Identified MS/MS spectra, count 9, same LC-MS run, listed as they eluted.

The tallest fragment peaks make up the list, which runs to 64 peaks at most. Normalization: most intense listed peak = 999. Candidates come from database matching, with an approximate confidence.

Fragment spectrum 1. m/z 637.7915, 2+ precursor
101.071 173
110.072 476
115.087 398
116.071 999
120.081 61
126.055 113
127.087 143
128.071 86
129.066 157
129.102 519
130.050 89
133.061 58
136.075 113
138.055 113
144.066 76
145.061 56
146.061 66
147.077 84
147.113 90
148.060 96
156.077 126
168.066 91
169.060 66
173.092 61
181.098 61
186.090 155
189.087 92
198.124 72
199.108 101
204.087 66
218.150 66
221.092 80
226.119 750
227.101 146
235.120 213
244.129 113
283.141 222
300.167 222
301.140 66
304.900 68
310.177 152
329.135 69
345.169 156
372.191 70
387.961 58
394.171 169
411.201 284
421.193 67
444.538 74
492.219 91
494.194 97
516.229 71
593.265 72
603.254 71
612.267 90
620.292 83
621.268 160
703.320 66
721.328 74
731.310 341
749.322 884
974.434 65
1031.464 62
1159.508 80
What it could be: {"HPQEEQPQGQP": "high, 99%"}
Matched intensity: 55%
Assignments: y1+ = 116.071; y2+ = 244.129; b2+ = 235.120; b4+ = 492.219; b5+ = 621.268; b6+ = 749.322; b8+ = 974.434; b9+ = 1031.464; b9++ = 516.229; b10+ = 1159.508; y2-H2O+ = 226.119; y2-NH3+ = 227.101; y3-H2O+ = 283.141; y4-H2O+ = 411.201; b3-H2O+ = 345.169; b5-H2O+ = 603.254; b6-H2O+ = 731.310; a5+ = 593.265; a6+ = 721.328; PQEEQ internal = 612.267; imm(Q) = 101.071; imm(H) = 110.072

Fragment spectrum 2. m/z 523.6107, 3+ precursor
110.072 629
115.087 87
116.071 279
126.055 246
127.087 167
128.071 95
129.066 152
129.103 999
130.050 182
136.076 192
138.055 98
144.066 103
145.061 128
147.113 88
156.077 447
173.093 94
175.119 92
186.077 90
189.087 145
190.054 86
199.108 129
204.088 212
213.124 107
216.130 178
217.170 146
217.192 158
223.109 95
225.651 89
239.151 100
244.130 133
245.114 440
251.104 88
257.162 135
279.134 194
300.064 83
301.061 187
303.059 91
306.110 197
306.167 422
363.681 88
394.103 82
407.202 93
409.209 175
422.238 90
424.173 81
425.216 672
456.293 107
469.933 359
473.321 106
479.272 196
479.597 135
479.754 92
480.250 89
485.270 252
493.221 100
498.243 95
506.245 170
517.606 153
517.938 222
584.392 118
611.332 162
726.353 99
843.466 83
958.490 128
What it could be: {"VRSLKGSDDIRAHD": "fairly high, 90%"}
Matched intensity: 23%
Assignments: y4+ = 498.243; y5+ = 611.332; y5++ = 306.167; y6+ = 726.353; y6++ = 363.681; y9++ = 493.221; b4+ = 456.293; b5+ = 584.392; b8+ = 843.466; b8++ = 422.238; b9+ = 958.490; b9++ = 479.754; b2-NH3+ = 239.151; precursor-H2O+++ = 517.606; precursor-NH3+++ = 517.938; imm(H) = 110.072

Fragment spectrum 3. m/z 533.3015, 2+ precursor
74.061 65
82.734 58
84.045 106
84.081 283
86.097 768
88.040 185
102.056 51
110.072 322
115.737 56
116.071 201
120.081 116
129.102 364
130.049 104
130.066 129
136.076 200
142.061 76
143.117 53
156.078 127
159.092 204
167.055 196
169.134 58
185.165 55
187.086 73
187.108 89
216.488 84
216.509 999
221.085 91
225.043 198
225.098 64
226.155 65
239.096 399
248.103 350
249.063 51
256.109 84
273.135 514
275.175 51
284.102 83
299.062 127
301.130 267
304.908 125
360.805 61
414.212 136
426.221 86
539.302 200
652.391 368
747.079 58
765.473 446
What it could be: {"NWLIIRNH": "high, 99%"}
Matched intensity: 40%
Assignments: y1+ = 156.078; y3+ = 426.221; y4+ = 539.302; y5+ = 652.391; y6+ = 765.473; b2+ = 301.130; b3+ = 414.212; b2-NH3+ = 284.102; a2+ = 273.135; imm(L/I) = 86.097; imm(H) = 110.072; imm(W) = 159.092

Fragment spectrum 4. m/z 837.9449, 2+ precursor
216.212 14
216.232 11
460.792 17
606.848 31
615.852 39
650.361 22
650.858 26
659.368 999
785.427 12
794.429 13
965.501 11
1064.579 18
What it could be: {"LEDPRVAQIVRYES": "fairly high, 90%"}
Matched intensity: 90%
Assignments: y8+ = 965.501; y9+ = 1064.579; y11++ = 659.368; b13++ = 785.427; y11-H2O++ = 650.361; y11-NH3++ = 650.858

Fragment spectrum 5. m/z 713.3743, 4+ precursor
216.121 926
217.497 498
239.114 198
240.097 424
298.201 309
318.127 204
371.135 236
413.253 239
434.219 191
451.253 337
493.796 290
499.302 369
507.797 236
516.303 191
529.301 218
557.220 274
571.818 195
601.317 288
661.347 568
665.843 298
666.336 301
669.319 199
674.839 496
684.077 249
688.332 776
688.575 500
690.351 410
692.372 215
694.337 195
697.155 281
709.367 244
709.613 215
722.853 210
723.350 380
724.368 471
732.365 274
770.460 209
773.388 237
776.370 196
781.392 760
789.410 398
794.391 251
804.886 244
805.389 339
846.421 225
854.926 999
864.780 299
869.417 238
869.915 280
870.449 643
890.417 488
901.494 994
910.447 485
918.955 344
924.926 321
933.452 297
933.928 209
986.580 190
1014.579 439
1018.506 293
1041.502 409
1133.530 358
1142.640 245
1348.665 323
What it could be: {"[Acetyl]-AKSTRLAMIQFNVSKDKNDNLQRM": "high, 98%"}
Matched intensity: 46%
Assignments: y3+ = 434.219; y5+ = 661.347; y6+ = 776.370; y7+ = 890.417; y8+ = 1018.506; y9+ = 1133.530; y11+ = 1348.665; y11++ = 674.839; y12++ = 724.368; y13++ = 781.392; y14++ = 854.926; y15++ = 918.955; y17+++ = 694.337; y22+++ = 870.449; b7+ = 770.460; b8+ = 901.494; b8++ = 451.253; b9+ = 1014.579; b9++ = 507.797; b10+ = 1142.640; b10++ = 571.818; b18+++ = 692.372; y11-H2O++ = 665.843; y14-NH3++ = 846.421; y15-NH3++ = 910.447; a9+ = 986.580

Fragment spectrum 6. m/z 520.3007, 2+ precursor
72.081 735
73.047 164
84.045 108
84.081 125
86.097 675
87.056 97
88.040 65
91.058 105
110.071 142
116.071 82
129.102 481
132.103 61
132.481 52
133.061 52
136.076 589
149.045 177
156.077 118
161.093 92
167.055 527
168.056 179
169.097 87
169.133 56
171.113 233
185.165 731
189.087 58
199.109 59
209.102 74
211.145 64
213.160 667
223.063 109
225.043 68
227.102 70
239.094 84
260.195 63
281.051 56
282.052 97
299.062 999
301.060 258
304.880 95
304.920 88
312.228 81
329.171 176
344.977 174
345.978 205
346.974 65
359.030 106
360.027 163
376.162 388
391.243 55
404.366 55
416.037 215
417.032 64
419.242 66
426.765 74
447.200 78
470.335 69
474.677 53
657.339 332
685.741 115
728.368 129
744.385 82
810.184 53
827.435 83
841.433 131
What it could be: {"VLVAPLAHGY": "high, 98%"}
Matched intensity: 46%
Assignments: y3+ = 376.162; y4+ = 447.200; y6+ = 657.339; y6++ = 329.171; y7+ = 728.368; y8+ = 827.435; b2+ = 213.160; b3+ = 312.228; a2+ = 185.165; AP internal = 169.097; VA internal = 171.113; AH internal = 209.102; PL internal = 211.145; PLAH internal = 419.242; imm(V) = 72.081; imm(L/I) = 86.097; imm(H) = 110.071; imm(Y) = 136.076

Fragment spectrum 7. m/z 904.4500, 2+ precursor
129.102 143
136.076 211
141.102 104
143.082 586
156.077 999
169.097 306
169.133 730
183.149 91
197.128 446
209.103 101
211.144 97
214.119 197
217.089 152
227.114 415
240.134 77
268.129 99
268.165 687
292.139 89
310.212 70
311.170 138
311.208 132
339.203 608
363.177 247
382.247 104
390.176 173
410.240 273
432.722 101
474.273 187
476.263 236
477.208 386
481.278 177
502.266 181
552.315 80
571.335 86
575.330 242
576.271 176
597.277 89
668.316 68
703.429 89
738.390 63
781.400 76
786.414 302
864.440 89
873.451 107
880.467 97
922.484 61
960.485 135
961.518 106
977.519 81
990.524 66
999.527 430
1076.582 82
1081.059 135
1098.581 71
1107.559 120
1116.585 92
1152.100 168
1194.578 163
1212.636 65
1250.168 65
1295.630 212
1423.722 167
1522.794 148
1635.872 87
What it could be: {"APSYGYAHGYGIPIWR": "fairly high, 90%"}
Matched intensity: 7%
Assignments: y4+ = 571.335; y8+ = 961.518; y9+ = 1098.581; b2+ = 169.097; a2+ = 141.102; imm(Y) = 136.076

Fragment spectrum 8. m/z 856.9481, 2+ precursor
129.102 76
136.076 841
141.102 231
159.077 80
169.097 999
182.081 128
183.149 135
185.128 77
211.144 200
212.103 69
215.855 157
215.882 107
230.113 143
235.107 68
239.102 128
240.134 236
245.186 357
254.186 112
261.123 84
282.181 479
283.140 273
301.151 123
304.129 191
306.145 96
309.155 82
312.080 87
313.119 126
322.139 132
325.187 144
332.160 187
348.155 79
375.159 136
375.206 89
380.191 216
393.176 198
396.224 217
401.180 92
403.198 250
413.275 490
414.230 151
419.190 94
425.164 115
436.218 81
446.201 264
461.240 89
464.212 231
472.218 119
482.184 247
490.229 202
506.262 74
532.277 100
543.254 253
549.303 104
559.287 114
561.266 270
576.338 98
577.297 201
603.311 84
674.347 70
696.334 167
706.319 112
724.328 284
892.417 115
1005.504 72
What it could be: {"AAYSALPAAYSAYPAIL": "high, 99%"}
Matched intensity: 45%
Assignments: y2+ = 245.186; y4+ = 413.275; y5+ = 576.338; b3+ = 306.145; b4+ = 393.176; b5+ = 464.212; b6+ = 577.297; b7+ = 674.347; b5-H2O+ = 446.201; b6-H2O+ = 559.287; a5+ = 436.218; a6+ = 549.303; PAA internal = 240.134; ALP internal = 282.181; AYS-H2O internal = 304.129; AYS internal = 322.139; AYP internal = 332.160; PAAY internal = 403.198; SAYP internal = 419.190; PAAYS internal = 490.229; PAAYSA internal = 561.266; imm(Y) = 136.076

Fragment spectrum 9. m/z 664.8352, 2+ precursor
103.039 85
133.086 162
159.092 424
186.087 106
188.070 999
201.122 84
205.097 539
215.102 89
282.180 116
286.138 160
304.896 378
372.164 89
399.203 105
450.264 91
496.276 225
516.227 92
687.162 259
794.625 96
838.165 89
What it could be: {"NAWGSPLAVDLW": "fairly high, 90%"}
Matched intensity: 42%
Assignments: y1+ = 205.097; b2+ = 186.087; b3+ = 372.164; b5+ = 516.227; PLA internal = 282.180; AVD internal = 286.138; PLAVD internal = 496.276; imm(W) = 159.092

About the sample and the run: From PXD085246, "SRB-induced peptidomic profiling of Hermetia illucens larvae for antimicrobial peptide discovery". Organism(s): Hermetia illucens. Conditions of this sample: material: whole larvae; time: fifth-instar larvae, 24 h after challenge; treatment: untreated control; extract: 8 M urea lysate, ultrafiltration filtrate (peptides). No enzymatic digestion preceded the measurement of these peptides. Mass spectrometer: Q Exactive HF-X. Fragmentation method: HCD.